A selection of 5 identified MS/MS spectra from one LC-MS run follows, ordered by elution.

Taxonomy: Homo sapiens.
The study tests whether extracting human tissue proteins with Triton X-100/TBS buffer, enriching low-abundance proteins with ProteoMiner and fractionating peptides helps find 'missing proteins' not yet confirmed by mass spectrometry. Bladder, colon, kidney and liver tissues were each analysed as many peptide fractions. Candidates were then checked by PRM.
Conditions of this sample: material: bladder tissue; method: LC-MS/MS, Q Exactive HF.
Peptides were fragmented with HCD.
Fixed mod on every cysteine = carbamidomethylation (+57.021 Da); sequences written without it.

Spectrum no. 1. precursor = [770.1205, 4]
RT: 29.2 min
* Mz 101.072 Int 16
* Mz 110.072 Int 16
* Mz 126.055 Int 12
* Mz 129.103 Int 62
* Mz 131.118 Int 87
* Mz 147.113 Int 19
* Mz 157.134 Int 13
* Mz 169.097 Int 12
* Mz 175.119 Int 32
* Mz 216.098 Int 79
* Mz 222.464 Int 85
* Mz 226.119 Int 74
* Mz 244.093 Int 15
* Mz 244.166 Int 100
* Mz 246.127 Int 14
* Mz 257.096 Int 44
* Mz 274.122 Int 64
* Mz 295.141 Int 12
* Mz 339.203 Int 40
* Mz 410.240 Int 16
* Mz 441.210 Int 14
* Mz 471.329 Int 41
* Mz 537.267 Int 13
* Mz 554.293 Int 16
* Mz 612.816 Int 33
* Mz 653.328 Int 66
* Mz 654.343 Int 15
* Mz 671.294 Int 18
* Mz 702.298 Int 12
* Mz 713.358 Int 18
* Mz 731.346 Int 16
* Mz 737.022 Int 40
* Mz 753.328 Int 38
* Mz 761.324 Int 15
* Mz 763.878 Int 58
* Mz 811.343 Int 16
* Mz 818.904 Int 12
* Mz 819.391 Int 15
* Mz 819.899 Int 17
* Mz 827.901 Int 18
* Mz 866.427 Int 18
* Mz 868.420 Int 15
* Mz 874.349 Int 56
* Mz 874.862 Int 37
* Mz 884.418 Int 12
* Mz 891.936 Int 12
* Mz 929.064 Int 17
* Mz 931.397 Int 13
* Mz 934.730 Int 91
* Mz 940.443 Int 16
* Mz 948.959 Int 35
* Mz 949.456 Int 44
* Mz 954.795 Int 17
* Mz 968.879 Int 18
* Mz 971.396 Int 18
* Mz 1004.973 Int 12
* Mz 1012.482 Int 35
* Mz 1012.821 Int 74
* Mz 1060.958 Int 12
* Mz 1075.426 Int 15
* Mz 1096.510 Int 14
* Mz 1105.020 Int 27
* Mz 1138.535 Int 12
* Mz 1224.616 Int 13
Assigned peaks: 147.11 y(1) +K | 244.17 y(2) +P | 471.33 y(4) +VK | 1224.62 y(11) | 612.82 y(11) 2+ | 713.36 y(13) 2+ +SN | 763.88 y(14) 2+ +T | 827.90 y(15) 2+ +Q | 891.94 y(16) 2+ +Q | 948.96 y(17) 2+ +N | 1105.02 y(20) 2+ +PSQ | 737.02 y(20) 3+ | 216.10 b(2) +TN | 441.21 b(4) +PQ | 554.29 b(5) +L | 868.42 b(8) +AQD | 129.10 y(1)-H2O | 818.90 y(15)-H2O 2+ | 819.39 y(15)-NH3 2+ | 940.44 y(17)-NH3 2+ | 1096.51 y(20)-NH3 2+ | 295.14 b(3)-H2O | 537.27 b(5)-NH3 | 339.20 int. PQL | 410.24 int. PQLA | 653.33 int. PQLAQD | 101.07 immonium Q | 110.07 immonium H | 819.90 y(15)-NH3 2+ isotope | 949.46 y(17) 2+ isotope
Candidates:
* TNPQLAQDPSQNQQTSNPTHSSEDVKPK selected as M+1 [0.90]
Formula: C126H202N40O50; Order not shown by the fragments: T1-N2, P3-Q4, A6-D8, P9-Q11, S16-N17, P18-D24, V25-K26

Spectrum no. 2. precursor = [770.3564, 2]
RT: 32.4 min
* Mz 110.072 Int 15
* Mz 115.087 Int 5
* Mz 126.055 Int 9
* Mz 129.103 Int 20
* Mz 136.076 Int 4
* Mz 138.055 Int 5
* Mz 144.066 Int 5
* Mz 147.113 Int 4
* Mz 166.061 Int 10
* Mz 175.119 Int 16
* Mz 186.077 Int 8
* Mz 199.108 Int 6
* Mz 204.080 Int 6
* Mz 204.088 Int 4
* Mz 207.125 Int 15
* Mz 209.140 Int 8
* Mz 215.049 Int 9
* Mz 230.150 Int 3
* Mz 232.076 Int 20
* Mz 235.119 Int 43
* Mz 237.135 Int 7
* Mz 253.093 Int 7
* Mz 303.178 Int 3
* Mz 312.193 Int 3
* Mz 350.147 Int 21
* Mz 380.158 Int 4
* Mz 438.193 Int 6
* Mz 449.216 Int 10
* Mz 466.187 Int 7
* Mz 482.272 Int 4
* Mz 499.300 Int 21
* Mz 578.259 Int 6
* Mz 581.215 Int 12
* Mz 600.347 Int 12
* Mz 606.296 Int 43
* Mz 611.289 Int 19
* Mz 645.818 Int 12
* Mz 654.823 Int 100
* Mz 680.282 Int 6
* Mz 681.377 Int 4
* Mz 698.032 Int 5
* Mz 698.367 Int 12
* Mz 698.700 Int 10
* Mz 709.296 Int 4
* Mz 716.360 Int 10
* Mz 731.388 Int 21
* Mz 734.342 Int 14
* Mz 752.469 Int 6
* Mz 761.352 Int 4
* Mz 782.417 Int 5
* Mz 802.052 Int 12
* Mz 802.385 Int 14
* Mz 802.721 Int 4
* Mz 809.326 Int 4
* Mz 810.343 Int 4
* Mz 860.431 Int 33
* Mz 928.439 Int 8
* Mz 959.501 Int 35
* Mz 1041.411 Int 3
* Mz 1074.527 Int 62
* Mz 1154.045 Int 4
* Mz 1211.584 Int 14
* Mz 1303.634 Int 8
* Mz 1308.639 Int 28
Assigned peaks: 175.12 y(1) +R | 303.18 y(2) +Q | 499.30 y(4) +PV | 600.35 y(5) +T | 731.39 y(6) +M | 860.43 y(7) +E | 959.50 y(8) +V | 1074.53 y(9) +D | 1211.58 y(10) +H | 606.30 y(10) 2+ | 1308.64 y(11) +P | 654.82 y(11) 2+ | 232.08 b(2) +AC | 466.19 b(4) +PH | 581.22 b(5) +D | 680.28 b(6) +V | 809.33 b(7) +E | 1041.41 b(9) +MT | 482.27 y(4)-NH3 | 645.82 y(11)-H2O 2+ | 204.08 a(2) | 438.19 a(4) | 761.35 precursor-H2O 2+ | 199.11 int. TP | 207.13 int. PH-CO | 235.12 int. PH | 253.09 int. HD | 350.15 int. PHD | 449.22 int. PHDV | 578.26 int. PHDVE | 709.30 int. PHDVEM | 110.07 immonium H
Candidates:
* ACPHDVEMTPVQR [0.99]
Formula: C63H102N20O21S2; Order not shown by the fragments: A1-C2, P10-V11

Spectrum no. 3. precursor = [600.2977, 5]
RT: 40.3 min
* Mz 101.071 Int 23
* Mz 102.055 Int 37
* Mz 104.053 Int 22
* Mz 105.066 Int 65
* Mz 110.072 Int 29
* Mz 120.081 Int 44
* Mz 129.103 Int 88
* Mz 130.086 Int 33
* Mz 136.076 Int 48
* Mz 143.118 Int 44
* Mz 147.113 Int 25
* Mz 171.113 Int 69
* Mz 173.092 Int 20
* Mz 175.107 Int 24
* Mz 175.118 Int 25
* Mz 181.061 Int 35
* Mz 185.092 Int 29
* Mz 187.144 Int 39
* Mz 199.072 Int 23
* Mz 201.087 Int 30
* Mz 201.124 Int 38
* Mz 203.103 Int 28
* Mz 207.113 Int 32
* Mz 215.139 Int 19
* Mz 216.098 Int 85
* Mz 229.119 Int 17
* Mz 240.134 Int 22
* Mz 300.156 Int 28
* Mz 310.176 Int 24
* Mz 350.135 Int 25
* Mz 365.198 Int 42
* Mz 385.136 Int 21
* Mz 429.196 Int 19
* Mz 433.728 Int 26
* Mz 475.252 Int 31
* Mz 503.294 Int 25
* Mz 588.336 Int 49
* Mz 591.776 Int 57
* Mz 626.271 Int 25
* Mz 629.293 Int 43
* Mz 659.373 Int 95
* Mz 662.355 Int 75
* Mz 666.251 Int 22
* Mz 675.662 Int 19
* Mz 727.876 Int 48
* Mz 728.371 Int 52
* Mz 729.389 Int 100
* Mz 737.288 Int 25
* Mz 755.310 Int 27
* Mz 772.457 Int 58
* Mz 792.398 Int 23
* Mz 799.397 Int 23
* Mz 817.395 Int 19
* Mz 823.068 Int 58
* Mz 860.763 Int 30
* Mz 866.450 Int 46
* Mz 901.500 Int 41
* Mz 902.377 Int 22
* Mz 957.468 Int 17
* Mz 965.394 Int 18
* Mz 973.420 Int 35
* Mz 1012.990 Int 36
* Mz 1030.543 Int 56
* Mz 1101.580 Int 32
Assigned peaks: 175.12 y(1) +R | 503.29 y(4) +TIN | 729.39 y(6) +PE | 365.20 y(6) 2+ | 866.45 y(7) +H | 433.73 y(7) 2+ | 662.36 y(11) 2+ | 727.88 y(12) 2+ +M | 792.40 y(13) 2+ +E | 1012.99 y(17) 2+ | 675.66 y(17) 3+ | 823.07 y(21) 3+ | 860.76 y(22) 3+ +L | 216.10 b(2) +SQ | 199.07 b(2)-NH3 | 101.07 immonium Q | 102.06 immonium E | 104.05 immonium M | 110.07 immonium H | 728.37 y(12) 2+ isotope
Candidates:
* SQTTLGQEKPSEQEMSEIKHPETINR [0.90]
Formula: C124H205N37O47S; Order not shown by the fragments: S1-Q2, G6-K9, P10-Q13, S16-K19, P21-E22, T23-N25

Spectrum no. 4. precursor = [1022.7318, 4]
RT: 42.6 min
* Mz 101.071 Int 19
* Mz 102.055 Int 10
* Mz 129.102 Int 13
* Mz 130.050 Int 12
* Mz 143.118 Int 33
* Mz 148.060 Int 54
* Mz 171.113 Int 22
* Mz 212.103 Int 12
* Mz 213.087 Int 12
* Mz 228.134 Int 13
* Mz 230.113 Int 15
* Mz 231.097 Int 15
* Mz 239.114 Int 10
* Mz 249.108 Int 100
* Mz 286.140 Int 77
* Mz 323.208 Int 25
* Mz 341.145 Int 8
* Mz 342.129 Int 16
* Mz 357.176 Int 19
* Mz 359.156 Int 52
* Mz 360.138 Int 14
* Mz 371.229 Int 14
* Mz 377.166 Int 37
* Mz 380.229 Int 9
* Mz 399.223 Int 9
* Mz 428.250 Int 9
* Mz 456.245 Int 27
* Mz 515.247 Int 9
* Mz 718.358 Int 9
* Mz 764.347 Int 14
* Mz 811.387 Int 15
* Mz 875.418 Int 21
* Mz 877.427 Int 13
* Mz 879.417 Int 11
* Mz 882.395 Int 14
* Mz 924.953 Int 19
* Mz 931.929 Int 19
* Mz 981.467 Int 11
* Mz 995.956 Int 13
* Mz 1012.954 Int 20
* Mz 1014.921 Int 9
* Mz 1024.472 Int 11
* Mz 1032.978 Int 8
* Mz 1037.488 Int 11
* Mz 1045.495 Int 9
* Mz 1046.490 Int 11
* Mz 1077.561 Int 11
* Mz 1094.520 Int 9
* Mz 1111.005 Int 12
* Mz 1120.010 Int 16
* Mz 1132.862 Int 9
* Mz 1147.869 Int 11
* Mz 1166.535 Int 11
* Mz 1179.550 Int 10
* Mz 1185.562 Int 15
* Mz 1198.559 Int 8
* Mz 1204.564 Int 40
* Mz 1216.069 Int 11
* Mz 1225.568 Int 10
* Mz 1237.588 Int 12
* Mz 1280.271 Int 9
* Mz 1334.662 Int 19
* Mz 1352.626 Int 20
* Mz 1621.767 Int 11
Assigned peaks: 148.06 y(1) +E | 249.11 y(2) +T | 377.17 y(3) +Q | 1032.98 y(20) 2+ | 1120.01 y(22) 2+ +SS | 171.11 b(2) +AV | 286.14 b(3) +D | 399.22 b(4) +L | 456.25 b(5) +G | 1077.56 b(11) | 1334.66 b(13) +QE | 718.36 b(14) 2+ +T | 1621.77 b(16) +GE | 811.39 b(16) 2+ | 875.42 b(17) 2+ +Q | 924.95 b(18) 2+ +V | 1216.07 b(24) 2+ | 1094.52 b(32) 3+ | 1132.86 b(33) 3+ +D | 1185.56 b(35) 3+ +SA | 1204.56 b(36) 3+ +G | 1237.59 b(37) 3+ +V | 1280.27 b(38) 3+ +Q | 130.05 y(1)-H2O | 231.10 y(2)-H2O | 359.16 y(3)-H2O | 360.14 y(3)-NH3 | 515.25 y(5)-H2O | 931.93 y(18)-H2O 2+ | 1024.47 y(20)-NH3 2+ | 1111.01 y(22)-H2O 2+ | 143.12 a(2) | 371.23 a(4) | 428.25 a(5) | 212.10 int. QT-H2O | 228.13 int. QV | 230.11 int. QT | 239.11 int. HT | 323.21 int. PPK | 357.18 int. EQV | 380.23 int. GPPK | 101.07 immonium Q | 102.06 immonium E
Candidates:
* AVDLGPPKPSDQETGEQVSSPSSHPALHTTTEDSAGVQTE selected as M+1 [0.90]
Formula: C170H268N48O69; Order not shown by the fragments: A1-V2, P6-D11, Q12-E13, G15-E16, P21-H24, P25-E32, S34-A35

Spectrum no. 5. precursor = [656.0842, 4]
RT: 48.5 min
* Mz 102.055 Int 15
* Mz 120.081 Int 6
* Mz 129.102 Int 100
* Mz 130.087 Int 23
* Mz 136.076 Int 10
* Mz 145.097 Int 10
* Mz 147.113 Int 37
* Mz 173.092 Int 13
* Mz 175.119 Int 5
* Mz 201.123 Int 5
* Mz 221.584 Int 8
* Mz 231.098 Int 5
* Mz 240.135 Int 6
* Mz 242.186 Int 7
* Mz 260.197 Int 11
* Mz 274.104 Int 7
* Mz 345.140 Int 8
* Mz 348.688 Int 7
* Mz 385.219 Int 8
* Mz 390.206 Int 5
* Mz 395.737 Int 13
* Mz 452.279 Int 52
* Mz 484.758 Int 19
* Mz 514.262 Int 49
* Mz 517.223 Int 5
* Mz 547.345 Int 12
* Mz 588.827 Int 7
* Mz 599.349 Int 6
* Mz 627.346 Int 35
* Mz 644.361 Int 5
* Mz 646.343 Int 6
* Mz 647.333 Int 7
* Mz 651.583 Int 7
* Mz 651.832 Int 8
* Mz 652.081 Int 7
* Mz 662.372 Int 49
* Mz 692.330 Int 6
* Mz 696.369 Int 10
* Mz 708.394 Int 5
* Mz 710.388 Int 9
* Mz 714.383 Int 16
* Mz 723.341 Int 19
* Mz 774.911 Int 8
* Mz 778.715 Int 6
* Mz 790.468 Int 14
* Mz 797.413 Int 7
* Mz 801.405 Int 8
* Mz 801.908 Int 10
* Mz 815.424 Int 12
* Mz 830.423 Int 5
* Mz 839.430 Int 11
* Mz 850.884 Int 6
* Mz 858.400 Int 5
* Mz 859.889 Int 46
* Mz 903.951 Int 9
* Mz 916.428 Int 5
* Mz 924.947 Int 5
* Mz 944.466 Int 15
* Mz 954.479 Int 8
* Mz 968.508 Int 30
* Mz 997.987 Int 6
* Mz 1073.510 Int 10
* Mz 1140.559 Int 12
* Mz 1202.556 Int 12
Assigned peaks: 147.11 y(1) +K | 260.20 y(2) +L | 547.35 y(5) +SSL | 662.37 y(6) +D | 790.47 y(7) +K | 395.74 y(7) 2+ | 452.28 y(8) 2+ +L | 588.83 y(11) 2+ +TGD | 646.34 y(12) 2+ +D | 710.39 y(13) 2+ +K | 774.91 y(14) 2+ +E | 839.43 y(15) 2+ +E | 903.95 y(16) 2+ +E | 954.48 y(17) 2+ +T | 997.99 y(18) 2+ +S | 385.22 b(3) +RDI | 514.26 b(4) +E | 627.35 b(5) +I | 714.38 b(6) +S | 815.42 b(7) +T | 944.47 b(8) +E | 1073.51 b(9) +E | 1202.56 b(10) +E | 723.34 b(12) 2+ +KD | 859.89 b(15) 2+ +TGD | 916.43 b(16) 2+ +L | 692.33 b(18) 3+ +KD | 129.10 y(1)-H2O | 130.09 y(1)-NH3 | 242.19 y(2)-H2O | 644.36 y(6)-H2O | 830.42 y(15)-H2O 2+ | 696.37 b(6)-H2O | 348.69 b(6)-H2O 2+ | 797.41 b(7)-H2O | 850.88 b(15)-H2O 2+ | 599.35 a(5) | 651.58 precursor-H2O 4+ | 651.83 precursor-NH3 4+ | 201.12 int. IS | 231.10 int. TE | 274.10 int. DTG | 102.06 immonium E | 652.08 precursor-NH3 4+ isotope
Candidates:
* RDIEISTEEEKDTGDLKDSSLLK [0.99]
Formula: C109H185N29O45; Order not shown by the fragments: R1-I3, T13-D15, S19-L21